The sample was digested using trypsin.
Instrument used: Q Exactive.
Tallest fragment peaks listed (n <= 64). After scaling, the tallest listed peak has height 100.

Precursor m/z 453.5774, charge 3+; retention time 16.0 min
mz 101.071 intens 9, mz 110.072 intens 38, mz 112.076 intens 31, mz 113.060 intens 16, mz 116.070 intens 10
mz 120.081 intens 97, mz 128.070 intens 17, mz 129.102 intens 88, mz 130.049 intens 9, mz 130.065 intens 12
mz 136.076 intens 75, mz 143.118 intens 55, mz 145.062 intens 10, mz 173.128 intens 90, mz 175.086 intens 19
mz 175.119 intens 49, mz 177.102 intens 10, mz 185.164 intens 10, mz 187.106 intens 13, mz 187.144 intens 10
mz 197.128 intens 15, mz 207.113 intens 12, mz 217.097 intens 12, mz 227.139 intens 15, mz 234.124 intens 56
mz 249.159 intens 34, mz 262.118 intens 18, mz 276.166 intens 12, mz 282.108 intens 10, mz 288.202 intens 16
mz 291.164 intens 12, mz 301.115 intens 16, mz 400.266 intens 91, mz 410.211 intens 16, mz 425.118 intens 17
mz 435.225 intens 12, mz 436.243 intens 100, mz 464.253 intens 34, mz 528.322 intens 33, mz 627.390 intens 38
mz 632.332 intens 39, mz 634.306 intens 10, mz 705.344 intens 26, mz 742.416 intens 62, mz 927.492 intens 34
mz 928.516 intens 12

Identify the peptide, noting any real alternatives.
NFGIGQDVQPKR
Certainty: very high
Lower-ranked matches: none close

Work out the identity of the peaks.
175.119 (y1+); 400.266 (y3+); 528.322 (y4+); 627.390 (y5+); 742.416 (y6+); 927.492 (y8+); 464.253 (y8++); 262.118 (b2+); 234.124 (a2+); 301.115 (int. GQD); 101.071 (immonium Q); 120.081 (immonium F)

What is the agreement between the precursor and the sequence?
Theory gives m/z 453.5774; the error is then +0.1 ppm.